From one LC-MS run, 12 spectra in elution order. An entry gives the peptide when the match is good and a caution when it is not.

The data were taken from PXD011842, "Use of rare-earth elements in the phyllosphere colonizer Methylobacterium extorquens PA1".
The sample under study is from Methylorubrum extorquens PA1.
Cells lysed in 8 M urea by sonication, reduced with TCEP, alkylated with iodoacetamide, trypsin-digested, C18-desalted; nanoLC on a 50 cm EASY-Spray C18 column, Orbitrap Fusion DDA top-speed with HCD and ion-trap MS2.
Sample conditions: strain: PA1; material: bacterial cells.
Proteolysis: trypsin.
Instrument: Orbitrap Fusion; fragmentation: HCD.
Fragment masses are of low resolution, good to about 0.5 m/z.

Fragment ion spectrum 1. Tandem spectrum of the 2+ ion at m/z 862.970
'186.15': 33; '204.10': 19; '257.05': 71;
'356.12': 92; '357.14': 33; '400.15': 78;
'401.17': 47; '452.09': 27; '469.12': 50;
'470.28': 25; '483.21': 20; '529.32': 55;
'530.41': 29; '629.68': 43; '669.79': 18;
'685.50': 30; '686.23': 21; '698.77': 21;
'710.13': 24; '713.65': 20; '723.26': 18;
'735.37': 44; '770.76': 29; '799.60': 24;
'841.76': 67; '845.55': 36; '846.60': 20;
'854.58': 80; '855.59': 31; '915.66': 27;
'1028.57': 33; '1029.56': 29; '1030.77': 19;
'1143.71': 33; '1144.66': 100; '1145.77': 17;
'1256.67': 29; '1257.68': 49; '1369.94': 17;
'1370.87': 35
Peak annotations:
- 186.15: b2
- 257.05: b3
- 356.12: b4
- 452.09: b5-17
- 469.12: b5
- 529.32: y5
- 685.50: y12^2+
- 735.37: y13^2+
- 770.76: y14^2+
- 915.66: y8
- 1143.71: y10
- 1256.67: y11
- 1369.94: y12
Peptide: NAAVLINNQ(deam)KEPVGTR [0.45]; NAAVLIN(deam)NQKEPVGTR [0.30]; NAAVLINN(deam)QKEPVGTR [0.20]
These differ only in where the modification sits.
Measured neutral mass: 1723.925 Da

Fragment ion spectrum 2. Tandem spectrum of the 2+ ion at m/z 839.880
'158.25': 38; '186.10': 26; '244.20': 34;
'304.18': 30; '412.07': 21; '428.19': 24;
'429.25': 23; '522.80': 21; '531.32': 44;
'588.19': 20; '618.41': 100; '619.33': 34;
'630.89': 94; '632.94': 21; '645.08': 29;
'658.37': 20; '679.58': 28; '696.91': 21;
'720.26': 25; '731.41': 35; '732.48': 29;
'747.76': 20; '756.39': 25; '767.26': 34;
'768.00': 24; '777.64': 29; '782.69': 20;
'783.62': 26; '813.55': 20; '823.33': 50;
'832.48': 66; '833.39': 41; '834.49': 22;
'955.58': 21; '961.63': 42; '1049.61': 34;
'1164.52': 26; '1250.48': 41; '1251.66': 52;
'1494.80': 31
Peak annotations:
- 158.25: a2
- 186.10: b2
- 304.18: y2
- 412.07: b5-17
- 531.32: y5
- 618.41: y6
- 619.33: y6 isotope
- 731.41: y7
- 747.76: y15^2+
- 832.48: y8
- 833.39: y8 isotope
- 961.63: y9
- 1250.48: y12
Peptide: NAN(deam)GASDSETLSGAVER [0.90]
Calculated mass: 1677.7442 Da | Matched intensity: 40% | Measured neutral mass: 1677.745 Da

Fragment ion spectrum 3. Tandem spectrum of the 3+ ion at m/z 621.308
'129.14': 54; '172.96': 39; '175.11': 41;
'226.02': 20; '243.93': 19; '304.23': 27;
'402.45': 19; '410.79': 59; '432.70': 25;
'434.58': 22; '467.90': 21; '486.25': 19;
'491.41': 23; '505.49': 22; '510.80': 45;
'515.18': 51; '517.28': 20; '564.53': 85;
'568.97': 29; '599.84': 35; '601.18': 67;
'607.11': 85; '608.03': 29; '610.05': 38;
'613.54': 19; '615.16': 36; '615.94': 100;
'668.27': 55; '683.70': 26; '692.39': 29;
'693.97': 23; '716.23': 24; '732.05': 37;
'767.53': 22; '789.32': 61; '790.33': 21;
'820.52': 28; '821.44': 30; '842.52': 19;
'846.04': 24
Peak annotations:
- 172.96: b1
- 175.11: y1
- 304.23: y2
- 410.79: y6^2+
- 510.80: y8^2+
- 564.53: y4
- 668.27: y11^2+
- 692.39: y5
- 732.05: y12^2+
- 789.32: y13^2+
- 820.52: y6
- 842.52: b7
Peptide: (carb)-ELNKQADSIKQMEER [0.85]; none of these [0.15]
Calculated mass: 1860.9000 Da | Matched intensity: 36% | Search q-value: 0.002 | Measured neutral mass: 1860.902 Da

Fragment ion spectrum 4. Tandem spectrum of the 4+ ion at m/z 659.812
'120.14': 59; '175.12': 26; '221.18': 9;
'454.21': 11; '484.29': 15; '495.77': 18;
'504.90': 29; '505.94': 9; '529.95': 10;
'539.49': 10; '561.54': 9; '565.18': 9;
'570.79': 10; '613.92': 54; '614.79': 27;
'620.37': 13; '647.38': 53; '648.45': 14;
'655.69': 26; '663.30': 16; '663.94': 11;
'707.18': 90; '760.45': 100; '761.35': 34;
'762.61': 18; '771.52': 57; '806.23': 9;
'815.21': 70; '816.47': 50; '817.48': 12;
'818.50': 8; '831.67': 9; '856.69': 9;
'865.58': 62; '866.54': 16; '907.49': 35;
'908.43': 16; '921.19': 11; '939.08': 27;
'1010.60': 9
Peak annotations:
- 120.14: F immonium
- 175.12: y1
- 454.21: b7^2+
- 484.29: b4
- 504.90: b8^2+
- 613.92: y11^2+
- 647.38: b5
- 648.45: b5 isotope
- 655.69: precursor-18^4+
- 663.30: y12^2+
- 707.18: y13^2+
- 760.45: b6
- 761.35: b6 isotope
- 762.61: y14-18^2+
- 771.52: y14^2+
- 815.21: y15^2+
- 816.47: y7
- 817.48: y7 isotope
- 856.69: y16-18^2+
- 865.58: y16^2+
- 907.49: b7
- 908.43: b7 isotope
- 939.08: y17^2+
- 1010.60: y9
Peptide: (fo)-PRSDYLFTSESVSEGHPDKVSDR [0.75]; none of these [0.25]
Measured neutral mass: 2635.219 Da

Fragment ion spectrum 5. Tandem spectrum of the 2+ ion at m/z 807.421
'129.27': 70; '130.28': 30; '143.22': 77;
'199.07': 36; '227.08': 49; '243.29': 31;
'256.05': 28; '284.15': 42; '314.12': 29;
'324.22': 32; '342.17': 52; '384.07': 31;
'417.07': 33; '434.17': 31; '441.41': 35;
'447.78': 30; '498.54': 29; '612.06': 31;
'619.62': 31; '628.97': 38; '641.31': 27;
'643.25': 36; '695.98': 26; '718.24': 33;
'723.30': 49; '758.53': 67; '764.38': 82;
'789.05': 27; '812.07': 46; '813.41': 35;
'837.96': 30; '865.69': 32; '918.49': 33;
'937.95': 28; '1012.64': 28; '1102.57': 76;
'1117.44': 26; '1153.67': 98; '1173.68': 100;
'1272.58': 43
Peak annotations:
- 243.29: b2
- 324.22: b3-18
- 342.17: b3
- 441.41: b4
- 758.53: y7
- 918.49: y8
- 1102.57: y10
- 1153.67: b11
- 1173.68: y11
- 1272.58: y12
Peptide: AK(carb)VVAALC(cam)PAEGEQK [0.45]; (carb)-AKVVAALC(cam)PAEGEQK [0.40]; none of these [0.15]
These differ only in where the modification sits.
Measured neutral mass: 1612.827 Da

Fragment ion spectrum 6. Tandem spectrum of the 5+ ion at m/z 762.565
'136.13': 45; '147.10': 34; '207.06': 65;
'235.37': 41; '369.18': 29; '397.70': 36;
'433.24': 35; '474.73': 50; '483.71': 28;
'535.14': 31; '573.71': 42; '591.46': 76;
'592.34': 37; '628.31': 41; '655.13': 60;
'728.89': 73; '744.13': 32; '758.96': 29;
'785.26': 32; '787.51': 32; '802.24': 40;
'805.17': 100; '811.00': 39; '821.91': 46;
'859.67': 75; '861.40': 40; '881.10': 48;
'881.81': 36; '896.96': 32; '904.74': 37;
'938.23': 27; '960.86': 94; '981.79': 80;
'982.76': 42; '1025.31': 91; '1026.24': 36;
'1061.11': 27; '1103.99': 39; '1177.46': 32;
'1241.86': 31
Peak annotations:
- 147.10: y1
- 369.18: b7^2+
- 397.70: b8^2+
- 433.24: b9^2+
- 483.71: b10^2+
- 591.46: y5
- 592.34: y5 isotope
- 628.31: b13^2+
- 758.96: precursor-18^5+
- 785.26: y21^3+
- 859.67: b17^2+
- 881.10: y24^3+
- 904.74: y25^3+
- 938.23: y17^2+
- 981.79: y18^2+
- 1103.99: y20^2+
- 1177.46: y21^2+
- 1241.86: y22^2+
Peptide: TGRDGIHGATMASAEFDESSESKRPTVQVGDPFAEK as its M+1 isotope [0.90]
Calculated mass: 3806.7806 Da | Matched intensity: 41% | Measured neutral mass: 3807.789 Da (M+1 peak)

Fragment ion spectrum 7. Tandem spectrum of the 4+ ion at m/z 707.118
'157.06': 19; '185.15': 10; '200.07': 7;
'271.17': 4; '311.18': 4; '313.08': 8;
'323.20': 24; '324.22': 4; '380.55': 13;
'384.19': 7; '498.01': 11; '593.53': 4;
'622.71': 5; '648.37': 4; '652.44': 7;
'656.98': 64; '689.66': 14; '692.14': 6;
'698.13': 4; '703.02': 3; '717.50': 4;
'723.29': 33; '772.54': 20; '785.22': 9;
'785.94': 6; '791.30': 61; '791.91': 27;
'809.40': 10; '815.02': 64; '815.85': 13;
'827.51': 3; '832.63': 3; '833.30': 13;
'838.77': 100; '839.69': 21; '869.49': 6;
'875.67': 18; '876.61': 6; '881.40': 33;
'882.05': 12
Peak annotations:
- 157.06: a2 or y1-18
- 185.15: b2
- 313.08: b3
- 323.20: y5^2+
- 380.55: y6^2+ or b8^2+
- 384.19: b4
- 498.01: y8^2+ or y13-18^3+
- 622.71: y16^3+
- 648.37: y11^2+
- 689.66: y18^3+ or b20^3+
- 723.29: y19^3+
- 791.30: y21^3+
- 815.02: y22^3+
- 833.30: y14^2+
- 838.77: y23^3+
- 881.40: y24^3+
Peptide: ALQAAGFTVTSIRDVTSIPHN(deam)GC(cam)RPR [0.95]
Calculated mass: 2824.4402 Da | Matched intensity: 61% | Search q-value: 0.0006 | Measured neutral mass: 2824.443 Da

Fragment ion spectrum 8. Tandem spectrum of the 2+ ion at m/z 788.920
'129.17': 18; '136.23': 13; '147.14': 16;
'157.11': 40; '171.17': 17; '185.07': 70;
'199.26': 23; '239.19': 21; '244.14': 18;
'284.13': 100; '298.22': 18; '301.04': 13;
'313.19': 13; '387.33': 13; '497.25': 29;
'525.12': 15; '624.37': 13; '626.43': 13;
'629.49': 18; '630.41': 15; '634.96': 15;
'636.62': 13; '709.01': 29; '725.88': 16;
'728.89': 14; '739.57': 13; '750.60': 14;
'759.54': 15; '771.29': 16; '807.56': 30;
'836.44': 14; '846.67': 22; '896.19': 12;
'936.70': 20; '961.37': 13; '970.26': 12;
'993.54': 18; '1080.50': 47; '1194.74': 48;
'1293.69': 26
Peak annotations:
- 129.17: y1-18
- 147.14: y1
- 157.11: a2
- 185.07: b2
- 284.13: b3
- 497.25: b5
- 624.37: b7-17
- 636.62: y6
- 750.60: y7
- 936.70: y9
- 993.54: y10
- 1080.50: y11
- 1194.74: y12
- 1293.69: y13
Peptide: ALVVNSGN(deam)ANAFTGLK [0.75]; ALVVNSGNAN(deam)AFTGLK [0.20]
These differ only in where the modification sits.
Measured neutral mass: 1575.825 Da

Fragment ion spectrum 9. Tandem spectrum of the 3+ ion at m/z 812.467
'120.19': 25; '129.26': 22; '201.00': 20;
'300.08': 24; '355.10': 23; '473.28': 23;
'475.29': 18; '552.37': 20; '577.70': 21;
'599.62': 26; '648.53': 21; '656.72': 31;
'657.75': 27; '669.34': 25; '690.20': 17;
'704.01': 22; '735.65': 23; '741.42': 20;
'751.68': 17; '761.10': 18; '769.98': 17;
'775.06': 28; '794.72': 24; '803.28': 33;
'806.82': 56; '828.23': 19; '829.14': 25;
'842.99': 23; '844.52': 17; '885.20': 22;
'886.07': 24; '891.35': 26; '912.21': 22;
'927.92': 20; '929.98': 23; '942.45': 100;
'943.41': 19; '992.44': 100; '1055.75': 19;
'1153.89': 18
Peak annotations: no ion series assigned
Peptide: no peptide assigned
Measured neutral mass: 2434.379 Da

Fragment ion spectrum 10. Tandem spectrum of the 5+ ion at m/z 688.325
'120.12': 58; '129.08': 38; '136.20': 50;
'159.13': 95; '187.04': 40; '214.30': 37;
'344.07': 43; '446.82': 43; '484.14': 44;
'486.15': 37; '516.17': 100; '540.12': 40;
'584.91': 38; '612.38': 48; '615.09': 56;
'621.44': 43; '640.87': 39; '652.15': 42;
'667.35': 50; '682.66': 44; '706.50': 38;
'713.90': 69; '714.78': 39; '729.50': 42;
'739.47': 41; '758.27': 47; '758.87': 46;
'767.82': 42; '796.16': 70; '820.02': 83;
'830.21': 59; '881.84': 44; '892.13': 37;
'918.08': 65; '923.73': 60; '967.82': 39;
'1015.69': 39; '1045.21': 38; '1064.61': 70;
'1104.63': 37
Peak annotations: no ion series assigned
Peptide: no peptide assigned
Measured neutral mass: 3436.589 Da

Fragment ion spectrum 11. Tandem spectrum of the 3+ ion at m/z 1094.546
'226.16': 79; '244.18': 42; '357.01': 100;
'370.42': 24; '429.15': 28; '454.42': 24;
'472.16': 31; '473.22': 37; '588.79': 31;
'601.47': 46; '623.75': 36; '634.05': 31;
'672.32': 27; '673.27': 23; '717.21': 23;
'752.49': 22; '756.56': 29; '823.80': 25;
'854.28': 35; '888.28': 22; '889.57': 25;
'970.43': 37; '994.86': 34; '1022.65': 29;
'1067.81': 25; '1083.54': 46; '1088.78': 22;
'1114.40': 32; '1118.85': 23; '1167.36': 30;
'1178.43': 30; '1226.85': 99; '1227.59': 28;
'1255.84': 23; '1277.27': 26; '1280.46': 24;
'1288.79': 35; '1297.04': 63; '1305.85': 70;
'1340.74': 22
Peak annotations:
- 226.16: b2-18
- 244.18: b2
- 357.01: b3
- 454.42: b4-18
- 472.16: b4
- 601.47: b5
- 672.32: b6
- 1088.78: precursor-18^3+
- 1114.40: y20^2+
- 1178.43: y21^2+
- 1226.85: y22^2+
- 1277.27: y23^2+
- 1305.85: y24^2+
- 1340.74: y12
Peptide: (carb)-SILDEAGTPQGQTQQTDKPVNADNLLDTLR [0.40]; none of these [0.60]
Measured neutral mass: 3280.616 Da

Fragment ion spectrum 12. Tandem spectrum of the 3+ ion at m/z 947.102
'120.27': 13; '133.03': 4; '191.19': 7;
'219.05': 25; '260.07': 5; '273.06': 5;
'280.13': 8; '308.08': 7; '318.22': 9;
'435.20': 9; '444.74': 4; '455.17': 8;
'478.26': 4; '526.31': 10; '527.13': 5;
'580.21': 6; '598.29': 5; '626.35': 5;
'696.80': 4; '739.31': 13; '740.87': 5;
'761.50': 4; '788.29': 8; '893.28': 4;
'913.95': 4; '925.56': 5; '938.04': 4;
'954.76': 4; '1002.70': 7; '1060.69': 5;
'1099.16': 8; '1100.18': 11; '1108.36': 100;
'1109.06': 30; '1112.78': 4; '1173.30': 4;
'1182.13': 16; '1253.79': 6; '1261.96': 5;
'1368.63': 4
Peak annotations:
- 120.27: F immonium
- 191.19: a2
- 219.05: b2
- 318.22: b3
- 478.26: b4
- 580.21: y5
- 739.31: y21^3+
- 788.29: y22^3+
- 893.28: b8
- 1002.70: y19^2+
- 1099.16: y21-18^2+
- 1108.36: y21^2+
- 1368.63: y13
Peptide: FAVC(cam)FPNGC(cam)FAEAGGVSN(deam)ELMTGFKK [0.45]; FAVC(cam)FPN(deam)GC(cam)FAEAGGVSNELMTGFKK [0.30]; none of these [0.25]
These differ only in where the modification sits.
Measured neutral mass: 2838.284 Da